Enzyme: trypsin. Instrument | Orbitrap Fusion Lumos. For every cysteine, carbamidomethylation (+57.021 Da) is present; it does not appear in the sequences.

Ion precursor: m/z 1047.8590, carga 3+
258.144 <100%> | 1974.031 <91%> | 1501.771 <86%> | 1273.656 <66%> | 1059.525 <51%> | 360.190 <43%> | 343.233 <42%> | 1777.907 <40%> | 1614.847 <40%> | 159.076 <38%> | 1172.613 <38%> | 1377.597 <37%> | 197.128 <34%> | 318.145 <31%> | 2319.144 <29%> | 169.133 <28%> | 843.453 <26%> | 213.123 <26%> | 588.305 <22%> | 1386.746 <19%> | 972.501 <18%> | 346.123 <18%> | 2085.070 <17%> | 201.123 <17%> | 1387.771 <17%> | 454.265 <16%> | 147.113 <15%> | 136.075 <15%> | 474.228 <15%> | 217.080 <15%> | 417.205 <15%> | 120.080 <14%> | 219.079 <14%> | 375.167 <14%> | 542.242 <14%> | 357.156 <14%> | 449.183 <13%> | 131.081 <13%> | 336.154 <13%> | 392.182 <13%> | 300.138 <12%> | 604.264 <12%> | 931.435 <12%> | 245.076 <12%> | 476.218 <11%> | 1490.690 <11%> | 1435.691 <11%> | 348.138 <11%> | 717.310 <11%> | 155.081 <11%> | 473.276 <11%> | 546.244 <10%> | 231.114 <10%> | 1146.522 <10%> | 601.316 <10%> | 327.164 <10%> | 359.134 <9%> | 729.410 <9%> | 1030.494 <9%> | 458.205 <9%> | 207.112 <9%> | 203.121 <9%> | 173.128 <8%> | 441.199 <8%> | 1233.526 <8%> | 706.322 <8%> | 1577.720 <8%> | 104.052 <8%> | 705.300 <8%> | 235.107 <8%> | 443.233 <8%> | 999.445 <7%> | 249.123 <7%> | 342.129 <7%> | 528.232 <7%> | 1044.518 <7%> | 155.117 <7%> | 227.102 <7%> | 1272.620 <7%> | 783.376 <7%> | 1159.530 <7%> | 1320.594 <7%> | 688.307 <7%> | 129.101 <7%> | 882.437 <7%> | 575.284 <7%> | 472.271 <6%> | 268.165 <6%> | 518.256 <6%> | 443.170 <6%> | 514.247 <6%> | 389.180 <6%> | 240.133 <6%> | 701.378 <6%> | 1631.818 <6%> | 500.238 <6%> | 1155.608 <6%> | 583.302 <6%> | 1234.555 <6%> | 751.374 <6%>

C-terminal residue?
Lysine, K.

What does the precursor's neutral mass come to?
The calculation (m/z − 1.00728) × 3 returns 3140.555 Da.

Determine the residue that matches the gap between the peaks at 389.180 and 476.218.
Observed difference: 87.038. Matching residue: serine (S). Residue mass: 87.032.

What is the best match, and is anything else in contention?
SAVMSFTVTDEPVYIDLTLSENKEEPVK
Confidence: 99%
Also possible: -

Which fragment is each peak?
| m/z | ion |
|---|---|
| 258.144 | b3 |
| 1974.031 | y17 |
| 1501.771 | y13 |
| 1273.656 | y11 |
| 1059.525 | y9 |
| 360.190 | int. PVY |
| 343.233 | y3 |
| 1777.907 | y15 |
| 1614.847 | y14 |
| 159.076 | b2 |
| 1172.613 | y10 |
| 197.128 | int. PV |
| 318.145 | int. VMS |
| 2319.144 | y20 |
| 169.133 | int. PV-CO |
| 843.453 | y7 |
| 1386.746 | y12 |
| 972.501 | y8 |
| 346.123 | int. TDE |
| 2085.070 | y18-H2O |
| 201.123 | int. TV |
| 454.265 | y4-H2O |
| 147.113 | y1 |
| 136.075 | immonium Y |
| 217.080 | int. TD |
| 120.080 | immonium F |
| 219.079 | int. MS |
| 131.081 | a2 |
| 336.154 | int. SFT |
| 392.182 | int. YID |
| 300.138 | int. VMS-H2O |
| 245.076 | int. DE |
| 476.218 | b5 |
| 473.276 | int. PVYI |
| 231.114 | int. VM |
| 601.316 | y5 |
| 729.410 | y6 |
| 458.205 | b5-H2O |
| 207.112 | int. SF-CO |
| 203.121 | int. VM-CO |
| 173.128 | int. TV-CO |
| 441.199 | int. DEPV |
| 706.322 | b7-H2O |
| 104.052 | immonium M |
| 235.107 | int. SF |
| 249.123 | int. FT |
| 342.129 | int. DEP |
| 227.102 | int. EP |
| 129.101 | y1-H2O |
| 472.271 | y4 |
| 389.180 | b4 |
| 240.133 | b3-H2O |
| 583.302 | y5-H2O |

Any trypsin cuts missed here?
The peptide has 1, after K23.

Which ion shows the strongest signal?
m/z 258.144 = b3; the first 3 residues (SAV), charge 1+.